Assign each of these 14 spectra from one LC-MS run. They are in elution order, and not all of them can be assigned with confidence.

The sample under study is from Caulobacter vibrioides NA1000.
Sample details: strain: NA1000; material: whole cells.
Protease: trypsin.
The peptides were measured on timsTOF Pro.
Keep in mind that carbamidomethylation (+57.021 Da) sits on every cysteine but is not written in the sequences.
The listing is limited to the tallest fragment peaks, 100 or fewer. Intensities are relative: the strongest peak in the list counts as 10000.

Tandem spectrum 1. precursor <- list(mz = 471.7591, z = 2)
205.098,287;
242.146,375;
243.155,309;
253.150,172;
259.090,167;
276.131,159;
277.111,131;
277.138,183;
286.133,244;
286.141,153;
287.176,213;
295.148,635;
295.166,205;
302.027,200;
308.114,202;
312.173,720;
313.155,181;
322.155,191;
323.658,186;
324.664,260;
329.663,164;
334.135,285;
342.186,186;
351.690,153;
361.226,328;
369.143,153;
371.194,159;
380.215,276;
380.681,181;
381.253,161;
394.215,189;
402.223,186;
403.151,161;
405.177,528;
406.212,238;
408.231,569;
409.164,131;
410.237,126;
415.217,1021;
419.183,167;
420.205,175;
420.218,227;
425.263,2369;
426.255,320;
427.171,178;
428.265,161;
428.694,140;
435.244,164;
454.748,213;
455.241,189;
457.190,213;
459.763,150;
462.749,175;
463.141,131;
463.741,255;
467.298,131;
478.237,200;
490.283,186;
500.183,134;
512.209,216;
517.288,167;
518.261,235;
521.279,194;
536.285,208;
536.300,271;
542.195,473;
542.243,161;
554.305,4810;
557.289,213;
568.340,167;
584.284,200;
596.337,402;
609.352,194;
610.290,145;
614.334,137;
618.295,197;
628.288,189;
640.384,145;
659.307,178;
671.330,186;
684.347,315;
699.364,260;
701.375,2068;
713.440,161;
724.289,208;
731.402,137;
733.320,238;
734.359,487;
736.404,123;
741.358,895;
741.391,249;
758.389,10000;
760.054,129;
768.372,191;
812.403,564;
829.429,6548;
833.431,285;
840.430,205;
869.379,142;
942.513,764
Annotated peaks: 758.389 y6, 829.429 y7, 554.305 y4, 425.263 y3, 701.375 y5, 415.217 y7²⁺, 741.358 y6-NH3, 942.513 precursor, 312.173 y2, 295.148 y2-NH3, 408.231 y3-NH3, 812.403 y7-NH3, 405.177 internal AGFE, 242.146 b3, 684.347 y5-NH3, 205.098 internal GF, 536.300 y4-H2O, 406.212 y7-H2O²⁺, 518.261 b5, 342.186 y5-H2O²⁺, 462.749 precursor-H2O²⁺, 276.131 internal AGF, 371.194 y6-NH3²⁺
Call: LAGFEIHR - 0.99

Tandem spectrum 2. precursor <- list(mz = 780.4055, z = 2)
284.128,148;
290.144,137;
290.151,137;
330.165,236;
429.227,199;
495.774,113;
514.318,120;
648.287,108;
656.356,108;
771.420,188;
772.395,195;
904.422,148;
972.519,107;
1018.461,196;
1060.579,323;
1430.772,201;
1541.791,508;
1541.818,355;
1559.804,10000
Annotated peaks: 1559.804 precursor, 1060.579 y9, 1430.772 y13, 772.395 y6-NH3, 771.420 y6-H2O, 290.144 y2, 972.519 y8-NH3
Call: ELAGEATVTRLEDR - 0.60

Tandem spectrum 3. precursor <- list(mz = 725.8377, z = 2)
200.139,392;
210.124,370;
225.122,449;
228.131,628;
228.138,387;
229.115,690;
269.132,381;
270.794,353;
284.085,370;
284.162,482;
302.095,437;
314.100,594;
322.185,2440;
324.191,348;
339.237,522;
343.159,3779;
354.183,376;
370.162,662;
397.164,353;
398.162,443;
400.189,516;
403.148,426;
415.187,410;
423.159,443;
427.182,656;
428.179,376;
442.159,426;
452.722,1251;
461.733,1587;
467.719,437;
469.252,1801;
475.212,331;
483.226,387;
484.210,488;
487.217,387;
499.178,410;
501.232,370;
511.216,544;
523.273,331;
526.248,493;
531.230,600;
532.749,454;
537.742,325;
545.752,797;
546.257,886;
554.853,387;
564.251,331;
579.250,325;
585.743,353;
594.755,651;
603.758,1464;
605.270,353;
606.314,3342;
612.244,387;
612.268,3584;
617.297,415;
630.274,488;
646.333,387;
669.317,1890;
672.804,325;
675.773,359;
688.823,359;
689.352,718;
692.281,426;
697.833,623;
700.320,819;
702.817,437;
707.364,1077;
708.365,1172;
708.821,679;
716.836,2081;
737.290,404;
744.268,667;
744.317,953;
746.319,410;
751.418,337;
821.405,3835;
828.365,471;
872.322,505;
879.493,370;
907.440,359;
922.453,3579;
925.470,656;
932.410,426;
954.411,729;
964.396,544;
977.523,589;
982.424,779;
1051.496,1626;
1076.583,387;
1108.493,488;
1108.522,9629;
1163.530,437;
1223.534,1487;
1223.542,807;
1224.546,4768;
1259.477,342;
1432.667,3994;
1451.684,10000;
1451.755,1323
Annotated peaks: 1108.522 y9, 821.405 y6, 343.159 b4, 612.268 y10²⁺, 922.453 y7, 606.314 y4, 322.185 y2, 716.836 precursor-H2O²⁺, 469.252 y3, 1051.496 y8, 461.733 y7²⁺, 603.758 y10-NH3²⁺, 452.722 y7-H2O²⁺, 707.364 y5, 744.317 b8, 546.257 y9-NH3²⁺, 1223.542 y10, 545.752 y9-H2O²⁺, 982.424 b10, 689.352 y5-H2O, 228.131 b3, 511.216 b6-H2O, 964.396 b10-H2O, 400.189 b5, 526.248 y8²⁺, 630.274 b7, 403.148 internal DGET, 200.139 a3, 210.124 b3-H2O, 688.823 y12-NH3²⁺
Call: GGLDGETNTHFFR - 0.99

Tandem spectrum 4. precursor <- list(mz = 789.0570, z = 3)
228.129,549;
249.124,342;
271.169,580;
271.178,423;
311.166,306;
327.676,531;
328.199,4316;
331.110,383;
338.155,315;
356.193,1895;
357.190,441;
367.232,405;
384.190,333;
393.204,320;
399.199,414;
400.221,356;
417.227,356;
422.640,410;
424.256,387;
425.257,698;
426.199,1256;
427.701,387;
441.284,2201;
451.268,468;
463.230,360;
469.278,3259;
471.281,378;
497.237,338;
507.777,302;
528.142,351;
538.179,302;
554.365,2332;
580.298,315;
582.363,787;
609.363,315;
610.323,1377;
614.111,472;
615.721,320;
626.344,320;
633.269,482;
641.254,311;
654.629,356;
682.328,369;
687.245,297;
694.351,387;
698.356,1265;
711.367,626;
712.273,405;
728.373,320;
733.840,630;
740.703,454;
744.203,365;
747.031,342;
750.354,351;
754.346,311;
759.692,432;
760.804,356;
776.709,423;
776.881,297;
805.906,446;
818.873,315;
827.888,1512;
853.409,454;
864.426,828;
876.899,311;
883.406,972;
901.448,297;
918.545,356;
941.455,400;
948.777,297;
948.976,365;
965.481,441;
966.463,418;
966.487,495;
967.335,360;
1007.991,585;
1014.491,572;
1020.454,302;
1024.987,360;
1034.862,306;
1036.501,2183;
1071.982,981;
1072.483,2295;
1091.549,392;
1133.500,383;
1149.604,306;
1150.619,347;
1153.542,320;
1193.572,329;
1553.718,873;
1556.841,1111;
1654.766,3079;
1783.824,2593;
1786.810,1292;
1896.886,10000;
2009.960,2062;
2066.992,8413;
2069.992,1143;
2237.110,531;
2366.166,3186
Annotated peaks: 1896.886 y17, 2066.992 y19, 328.199 a5, 469.278 b6, 1654.766 y15, 1783.824 y16, 554.365 a7, 441.284 a6, 2009.960 y18, 356.193 b5, 827.888 y15²⁺, 1786.810 b18-H2O, 883.406 y16-H2O²⁺, 1553.718 y14, 582.363 b7, 733.840 y13²⁺, 2237.110 y21, 451.268 b6-H2O, 1024.987 y19-H2O²⁺, 1193.572 y10, 818.873 y15-H2O²⁺
Call: AGGLGIIETSSGETENCKAEITK - 0.90
Likely also present: GPAAELATTDNPYVR/2 at m/z 787.89, with 426.199 b5, 610.323 b7, 711.367 b8, 864.426 y7

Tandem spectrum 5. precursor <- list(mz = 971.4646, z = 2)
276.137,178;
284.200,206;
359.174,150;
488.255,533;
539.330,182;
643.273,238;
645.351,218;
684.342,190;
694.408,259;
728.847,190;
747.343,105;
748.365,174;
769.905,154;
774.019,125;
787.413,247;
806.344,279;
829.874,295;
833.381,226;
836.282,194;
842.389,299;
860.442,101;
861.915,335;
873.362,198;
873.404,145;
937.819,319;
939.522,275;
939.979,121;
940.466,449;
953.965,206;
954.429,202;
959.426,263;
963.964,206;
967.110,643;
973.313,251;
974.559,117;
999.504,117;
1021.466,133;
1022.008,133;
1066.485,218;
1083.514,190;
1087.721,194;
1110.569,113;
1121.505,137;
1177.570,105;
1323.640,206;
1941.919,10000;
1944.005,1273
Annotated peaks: 1941.919 precursor, 488.255 b5, 940.466 b9-NH3, 842.389 y14-NH3²⁺, 1323.640 y11, 684.342 y5, 747.343 b7, 1177.570 y10-H2O, 860.442 b8
Call: ALGM[Oxidation]VMQLPEGDRYSMK - 0.85

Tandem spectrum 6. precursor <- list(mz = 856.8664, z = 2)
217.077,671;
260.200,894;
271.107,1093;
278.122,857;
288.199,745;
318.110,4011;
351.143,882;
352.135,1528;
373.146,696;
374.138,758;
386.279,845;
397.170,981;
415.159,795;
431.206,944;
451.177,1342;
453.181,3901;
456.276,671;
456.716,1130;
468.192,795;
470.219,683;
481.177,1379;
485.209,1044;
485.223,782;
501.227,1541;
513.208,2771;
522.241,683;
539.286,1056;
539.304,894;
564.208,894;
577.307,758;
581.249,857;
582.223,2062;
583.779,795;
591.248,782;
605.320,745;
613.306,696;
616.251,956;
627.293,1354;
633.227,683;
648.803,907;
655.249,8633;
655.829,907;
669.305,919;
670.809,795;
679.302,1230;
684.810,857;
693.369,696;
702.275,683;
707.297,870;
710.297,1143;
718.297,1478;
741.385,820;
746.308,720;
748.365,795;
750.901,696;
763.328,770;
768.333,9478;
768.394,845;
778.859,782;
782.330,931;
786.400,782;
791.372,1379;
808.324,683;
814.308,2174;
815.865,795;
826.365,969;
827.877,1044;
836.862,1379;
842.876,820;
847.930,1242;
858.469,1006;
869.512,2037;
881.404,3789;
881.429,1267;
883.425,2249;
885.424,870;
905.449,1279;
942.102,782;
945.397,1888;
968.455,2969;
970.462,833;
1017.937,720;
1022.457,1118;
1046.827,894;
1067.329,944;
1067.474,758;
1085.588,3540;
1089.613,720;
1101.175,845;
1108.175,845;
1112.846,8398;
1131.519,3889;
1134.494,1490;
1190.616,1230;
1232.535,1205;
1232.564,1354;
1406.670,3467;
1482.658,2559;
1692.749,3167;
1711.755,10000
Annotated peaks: 768.333 y6, 655.249 y5, 318.110 b3, 453.181 a4, 1131.519 y9, 968.455 y8, 814.308 b7-H2O, 582.223 b5, 945.397 b8, 481.177 b4, 1232.564 y10, 881.429 y7, 782.330 y13-H2O²⁺, 564.208 b5-H2O
Call: MGEYTYSLLMM[Oxidation]DSR - 0.70; MGEYTYSLLM[Oxidation]MDSR - 0.30
Same sequence; the site is what is uncertain.

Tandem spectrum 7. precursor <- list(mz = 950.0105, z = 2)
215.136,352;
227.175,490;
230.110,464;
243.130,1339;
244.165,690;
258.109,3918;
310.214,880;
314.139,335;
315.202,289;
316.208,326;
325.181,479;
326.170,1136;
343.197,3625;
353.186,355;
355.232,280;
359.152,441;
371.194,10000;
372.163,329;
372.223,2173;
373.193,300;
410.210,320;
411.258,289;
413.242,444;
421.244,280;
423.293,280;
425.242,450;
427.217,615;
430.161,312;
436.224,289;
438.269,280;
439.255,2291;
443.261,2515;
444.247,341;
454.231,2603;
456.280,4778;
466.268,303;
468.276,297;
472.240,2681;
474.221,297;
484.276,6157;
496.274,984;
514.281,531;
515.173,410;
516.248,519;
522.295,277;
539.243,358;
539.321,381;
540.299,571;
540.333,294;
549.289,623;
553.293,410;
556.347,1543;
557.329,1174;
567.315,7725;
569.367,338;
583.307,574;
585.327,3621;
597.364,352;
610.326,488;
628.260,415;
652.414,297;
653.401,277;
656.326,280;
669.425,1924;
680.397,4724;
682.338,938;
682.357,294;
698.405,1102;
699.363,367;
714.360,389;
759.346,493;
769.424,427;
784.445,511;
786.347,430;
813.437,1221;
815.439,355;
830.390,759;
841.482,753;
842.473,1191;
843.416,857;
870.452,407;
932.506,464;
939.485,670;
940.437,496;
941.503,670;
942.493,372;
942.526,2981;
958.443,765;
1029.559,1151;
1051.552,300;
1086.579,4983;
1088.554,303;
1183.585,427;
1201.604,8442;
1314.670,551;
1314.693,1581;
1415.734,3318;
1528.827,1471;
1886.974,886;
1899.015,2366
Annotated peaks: 371.194 b4, 1201.604 y13, 567.315 b6-H2O, 484.276 b5, 1086.579 y12, 456.280 a5, 680.397 b7-H2O, 258.109 b3, 343.197 a4, 585.327 b6, 1415.734 y15, 942.526 y10, 443.261 y5, 1899.015 precursor, 372.223 y4, 669.425 y7, 1314.693 y14, 556.347 y6, 1528.827 y16, 813.437 b8, 557.329 a6, 1029.559 y11, 698.405 b7, 841.482 y9, 244.165 y2, 939.485 b10-H2O, 941.503 precursor-NH3²⁺, 784.445 y8, 227.175 internal II, 230.110 a3, 413.242 internal GEII, 1183.585 y13-H2O, 870.452 b9, 539.321 y6-NH3, 699.363 y15-H2O²⁺, 353.186 b4-H2O, 466.268 b5-H2O, 315.202 y3, 355.232 internal ILAG
Call: AGEIITIDGSTGDILAGAPK - 0.99

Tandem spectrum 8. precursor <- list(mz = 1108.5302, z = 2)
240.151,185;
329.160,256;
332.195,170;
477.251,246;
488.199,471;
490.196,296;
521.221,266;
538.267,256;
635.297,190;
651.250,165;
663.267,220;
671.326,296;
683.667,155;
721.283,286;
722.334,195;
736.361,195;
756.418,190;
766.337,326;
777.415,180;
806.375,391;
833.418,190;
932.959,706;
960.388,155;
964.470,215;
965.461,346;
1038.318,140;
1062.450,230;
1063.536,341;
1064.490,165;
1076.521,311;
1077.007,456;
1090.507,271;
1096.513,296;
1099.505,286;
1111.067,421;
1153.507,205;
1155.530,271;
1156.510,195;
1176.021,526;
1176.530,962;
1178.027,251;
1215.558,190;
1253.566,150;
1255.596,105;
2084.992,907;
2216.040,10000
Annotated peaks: 2216.040 precursor, 2084.992 y20, 488.199 b4, 1063.536 b9, 1096.513 y11, 1099.505 precursor-H2O²⁺, 964.470 b8, 1153.507 y12, 777.415 y8, 332.195 y3, 651.250 b5
Call: MPMQYLSLVGDM[Oxidation]GSTLSGGQK - 0.90

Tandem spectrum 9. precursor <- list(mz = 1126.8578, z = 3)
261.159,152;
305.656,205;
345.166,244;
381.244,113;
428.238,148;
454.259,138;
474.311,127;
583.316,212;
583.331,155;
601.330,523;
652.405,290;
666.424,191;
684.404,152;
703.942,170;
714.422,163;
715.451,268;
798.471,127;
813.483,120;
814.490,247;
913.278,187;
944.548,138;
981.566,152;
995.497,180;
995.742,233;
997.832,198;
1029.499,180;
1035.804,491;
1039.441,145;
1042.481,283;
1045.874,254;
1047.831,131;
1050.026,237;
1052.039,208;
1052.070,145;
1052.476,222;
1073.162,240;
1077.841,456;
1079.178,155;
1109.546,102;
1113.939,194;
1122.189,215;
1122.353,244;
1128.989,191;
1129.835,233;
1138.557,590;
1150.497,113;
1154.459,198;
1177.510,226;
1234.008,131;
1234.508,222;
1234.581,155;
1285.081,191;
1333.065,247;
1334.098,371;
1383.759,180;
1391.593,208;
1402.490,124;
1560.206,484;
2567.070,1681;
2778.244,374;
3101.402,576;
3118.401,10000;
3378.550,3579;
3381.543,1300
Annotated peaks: 3118.401 y29, 3378.550 precursor, 3101.402 y29-NH3, 601.330 b6, 2778.244 y25, 1333.065 y24²⁺, 345.166 y6²⁺, 1234.508 y22²⁺ 13C, 714.422 b7, 583.331 b6-H2O, 261.159 b2, 428.238 y3-H2O, 1234.008 y22²⁺, 813.483 b8
Call: FLPGSVLVVDTNGADCEDTGLVWEDGDADRR - 0.60

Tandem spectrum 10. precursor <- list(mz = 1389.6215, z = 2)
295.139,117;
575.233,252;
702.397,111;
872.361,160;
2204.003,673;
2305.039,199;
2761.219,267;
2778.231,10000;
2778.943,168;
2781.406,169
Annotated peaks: 2778.231 precursor, 2204.003 y20, 575.233 b5, 2305.039 y21, 872.361 b8, 702.397 y6
Call: TDEQTPAEEMPFEADDAAQEIEALK - 0.60

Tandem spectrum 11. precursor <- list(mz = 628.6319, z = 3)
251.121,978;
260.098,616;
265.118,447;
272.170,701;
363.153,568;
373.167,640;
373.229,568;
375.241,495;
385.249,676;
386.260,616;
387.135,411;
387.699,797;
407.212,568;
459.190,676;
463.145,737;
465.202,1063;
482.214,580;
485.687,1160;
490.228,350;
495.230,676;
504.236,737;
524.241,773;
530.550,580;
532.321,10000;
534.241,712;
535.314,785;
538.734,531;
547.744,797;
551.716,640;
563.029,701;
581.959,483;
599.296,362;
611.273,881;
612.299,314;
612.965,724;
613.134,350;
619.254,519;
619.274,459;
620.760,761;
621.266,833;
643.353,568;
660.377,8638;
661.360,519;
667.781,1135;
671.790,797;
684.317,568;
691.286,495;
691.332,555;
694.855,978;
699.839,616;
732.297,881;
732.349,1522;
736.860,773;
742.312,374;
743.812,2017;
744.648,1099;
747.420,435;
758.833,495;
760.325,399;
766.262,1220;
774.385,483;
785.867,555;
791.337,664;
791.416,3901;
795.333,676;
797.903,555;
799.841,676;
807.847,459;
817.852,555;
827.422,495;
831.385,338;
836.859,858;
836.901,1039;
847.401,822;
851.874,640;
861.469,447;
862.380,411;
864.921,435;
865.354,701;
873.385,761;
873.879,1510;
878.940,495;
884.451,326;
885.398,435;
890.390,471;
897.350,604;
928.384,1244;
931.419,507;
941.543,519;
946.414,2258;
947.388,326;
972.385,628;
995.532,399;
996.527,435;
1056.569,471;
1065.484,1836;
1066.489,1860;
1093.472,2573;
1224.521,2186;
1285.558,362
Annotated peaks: 532.321 y4, 660.377 y5, 791.416 y6, 1093.472 b10, 946.414 b9, 1224.521 b11, 928.384 b9-H2O, 667.781 b12-H2O²⁺, 387.699 y6-NH3²⁺, 272.170 y2, 385.249 y3, 459.190 b4, 643.353 y5-NH3, 774.385 y6-NH3, 265.118 b2, 742.312 b7
Call: TYGHPADFGFMQFIPR - 0.99

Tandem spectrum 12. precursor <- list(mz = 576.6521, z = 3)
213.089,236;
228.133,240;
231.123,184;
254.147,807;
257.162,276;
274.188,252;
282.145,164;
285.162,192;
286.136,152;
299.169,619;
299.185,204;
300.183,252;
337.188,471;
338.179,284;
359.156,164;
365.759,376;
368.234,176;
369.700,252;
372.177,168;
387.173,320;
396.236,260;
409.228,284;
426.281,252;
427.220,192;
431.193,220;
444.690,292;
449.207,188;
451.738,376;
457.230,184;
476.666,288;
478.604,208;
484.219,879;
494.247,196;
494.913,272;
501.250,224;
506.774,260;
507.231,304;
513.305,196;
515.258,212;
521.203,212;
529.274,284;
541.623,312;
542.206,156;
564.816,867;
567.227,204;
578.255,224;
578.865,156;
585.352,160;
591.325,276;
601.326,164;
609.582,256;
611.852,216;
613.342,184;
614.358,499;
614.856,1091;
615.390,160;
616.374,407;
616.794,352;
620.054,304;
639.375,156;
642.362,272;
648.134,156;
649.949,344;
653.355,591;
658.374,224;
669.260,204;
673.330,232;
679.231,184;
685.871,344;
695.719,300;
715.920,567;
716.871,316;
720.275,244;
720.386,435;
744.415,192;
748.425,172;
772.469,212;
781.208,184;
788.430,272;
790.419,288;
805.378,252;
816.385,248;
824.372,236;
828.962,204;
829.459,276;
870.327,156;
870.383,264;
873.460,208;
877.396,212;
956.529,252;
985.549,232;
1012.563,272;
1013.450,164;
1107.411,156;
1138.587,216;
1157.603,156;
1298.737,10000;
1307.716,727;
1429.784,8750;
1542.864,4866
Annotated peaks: 1298.737 y11, 1429.784 y12, 1542.864 y13, 484.219 b5-NH3, 564.816 y9²⁺, 1307.716 b12-H2O, 299.169 b3, 614.358 y10²⁺, 257.162 y2-NH3, 829.459 y14²⁺ 13C, 506.774 y8-NH3²⁺, 274.188 y2, 426.281 internal AVVR, 228.133 internal NI, 501.250 b5, 873.460 y7, 299.185 y5-H2O²⁺, 828.962 y14²⁺, 744.415 y6, 372.177 internal EEL, 282.145 b3-NH3, 615.390 y5
Call: ANIMAVVREELVEVR - 0.99

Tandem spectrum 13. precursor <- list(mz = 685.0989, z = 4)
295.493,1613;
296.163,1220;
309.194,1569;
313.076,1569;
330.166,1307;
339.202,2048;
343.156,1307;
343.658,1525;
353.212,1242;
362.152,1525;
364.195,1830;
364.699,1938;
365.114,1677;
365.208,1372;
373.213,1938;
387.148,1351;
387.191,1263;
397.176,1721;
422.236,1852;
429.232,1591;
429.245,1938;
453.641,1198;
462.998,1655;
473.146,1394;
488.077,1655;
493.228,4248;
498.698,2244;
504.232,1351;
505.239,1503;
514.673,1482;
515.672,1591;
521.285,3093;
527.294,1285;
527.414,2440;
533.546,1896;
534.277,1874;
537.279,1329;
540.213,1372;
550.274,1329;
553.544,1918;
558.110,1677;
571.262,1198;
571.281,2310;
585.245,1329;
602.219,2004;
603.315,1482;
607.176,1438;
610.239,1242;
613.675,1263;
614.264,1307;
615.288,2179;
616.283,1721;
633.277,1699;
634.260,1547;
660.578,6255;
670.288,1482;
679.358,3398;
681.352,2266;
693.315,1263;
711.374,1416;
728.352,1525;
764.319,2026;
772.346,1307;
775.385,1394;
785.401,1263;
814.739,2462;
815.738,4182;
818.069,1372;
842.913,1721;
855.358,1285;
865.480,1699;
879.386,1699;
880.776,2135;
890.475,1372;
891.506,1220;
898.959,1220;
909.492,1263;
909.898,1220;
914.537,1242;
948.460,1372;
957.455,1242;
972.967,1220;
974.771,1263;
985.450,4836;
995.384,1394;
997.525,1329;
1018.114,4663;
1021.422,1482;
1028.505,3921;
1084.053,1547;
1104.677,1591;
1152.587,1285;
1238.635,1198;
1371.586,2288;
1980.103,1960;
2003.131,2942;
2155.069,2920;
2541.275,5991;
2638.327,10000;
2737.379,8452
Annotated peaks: 2638.327 y24, 2737.379 precursor, 2541.275 y23, 985.450 y9, 493.228 y9²⁺, 1028.505 y18²⁺, 2155.069 y19, 814.739 y22³⁺, 571.281 y5, 842.913 y15²⁺, 1084.053 b20²⁺, 343.658 y6²⁺, 330.166 internal TEV, 1152.587 b21²⁺, 785.401 y14²⁺, 353.212 b4
Call: VPVGTEVLEEDKETLIADLDHAGMR - 0.99

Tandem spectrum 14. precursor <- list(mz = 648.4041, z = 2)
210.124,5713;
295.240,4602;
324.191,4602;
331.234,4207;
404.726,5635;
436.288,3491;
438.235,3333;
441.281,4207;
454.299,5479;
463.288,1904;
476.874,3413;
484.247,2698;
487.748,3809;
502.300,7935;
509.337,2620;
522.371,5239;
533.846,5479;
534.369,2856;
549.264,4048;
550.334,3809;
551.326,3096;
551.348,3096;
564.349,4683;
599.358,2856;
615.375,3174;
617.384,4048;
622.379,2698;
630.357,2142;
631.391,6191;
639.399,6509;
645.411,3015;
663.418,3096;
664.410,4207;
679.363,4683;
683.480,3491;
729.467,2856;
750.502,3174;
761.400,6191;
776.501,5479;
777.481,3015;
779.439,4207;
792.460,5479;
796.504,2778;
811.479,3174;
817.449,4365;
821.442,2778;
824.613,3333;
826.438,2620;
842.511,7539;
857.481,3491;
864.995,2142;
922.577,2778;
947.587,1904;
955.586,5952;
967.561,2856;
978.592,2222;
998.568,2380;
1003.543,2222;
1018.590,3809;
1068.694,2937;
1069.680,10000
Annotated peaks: 502.300 y5, 842.511 y8, 639.399 precursor-H2O²⁺, 955.586 y9, 210.124 b2-H2O, 454.299 b4, 776.501 b7-H2O, 324.191 b3-NH3, 331.234 y3, 664.410 b6-NH3, 550.334 b5-H2O, 1018.590 b10-H2O, 436.288 b4-H2O, 615.375 y6, 551.326 b5-NH3, 663.418 b6-H2O, 777.481 b7-NH3, 1068.694 y10
Call: QVLLNLIGNAIK - 0.99